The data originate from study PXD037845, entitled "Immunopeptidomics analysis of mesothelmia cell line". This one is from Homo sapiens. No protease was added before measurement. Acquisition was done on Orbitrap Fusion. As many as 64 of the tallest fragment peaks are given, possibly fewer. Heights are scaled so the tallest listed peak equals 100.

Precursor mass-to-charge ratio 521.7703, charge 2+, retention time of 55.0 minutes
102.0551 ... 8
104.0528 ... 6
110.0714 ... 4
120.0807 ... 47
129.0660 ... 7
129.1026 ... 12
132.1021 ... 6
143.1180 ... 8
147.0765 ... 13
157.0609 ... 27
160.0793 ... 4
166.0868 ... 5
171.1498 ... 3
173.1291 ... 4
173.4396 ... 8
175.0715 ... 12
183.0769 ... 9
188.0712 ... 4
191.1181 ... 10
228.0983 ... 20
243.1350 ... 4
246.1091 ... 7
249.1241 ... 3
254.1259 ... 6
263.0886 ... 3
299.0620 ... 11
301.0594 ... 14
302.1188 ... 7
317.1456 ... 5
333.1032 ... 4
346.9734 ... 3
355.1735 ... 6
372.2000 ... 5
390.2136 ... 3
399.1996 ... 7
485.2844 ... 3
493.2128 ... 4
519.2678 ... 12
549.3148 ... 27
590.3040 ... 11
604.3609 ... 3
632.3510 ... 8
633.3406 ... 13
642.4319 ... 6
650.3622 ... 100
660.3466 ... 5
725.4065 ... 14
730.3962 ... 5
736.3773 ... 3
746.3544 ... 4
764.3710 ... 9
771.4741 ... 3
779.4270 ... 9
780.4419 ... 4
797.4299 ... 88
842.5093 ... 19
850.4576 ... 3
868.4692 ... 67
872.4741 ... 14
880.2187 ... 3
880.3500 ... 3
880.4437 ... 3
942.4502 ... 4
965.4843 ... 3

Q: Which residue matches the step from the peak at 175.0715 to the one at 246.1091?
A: The interval measures 71.0376 and matches alanine (A), residue mass 71.0371.

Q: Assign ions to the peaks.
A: 166.0868 = y1 +F; 549.3148 = y4 +NRI; 650.3622 = y5 +T; 797.4299 = y6 +F; 868.4692 = y7 +A; 175.0715 = b2 +SS; 246.1091 = b3 +A; 764.3710 = b7; 632.3510 = y5-H2O; 633.3406 = y5-NH3; 779.4270 = y6-H2O; 390.2136 = y6-H2O++; 850.4576 = y7-H2O; 157.0609 = b2-H2O; 228.0983 = b3-H2O; 746.3544 = b7-H2O; 147.0765 = a2; 736.3773 = a7; 249.1241 = int(FT); 372.2000 = int(TNR); 485.2844 = int(TNRI); 519.2678 = int(FTNR); 120.0807 = Imm-F

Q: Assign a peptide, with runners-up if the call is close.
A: SSAFTNRIF, probability 0.99

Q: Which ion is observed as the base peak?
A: What appears at m/z 650.3622 is y5, namely the last 5 residues (TNRIF), charge 1+.

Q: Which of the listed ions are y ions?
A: y1, y4, y5, y6 and y7.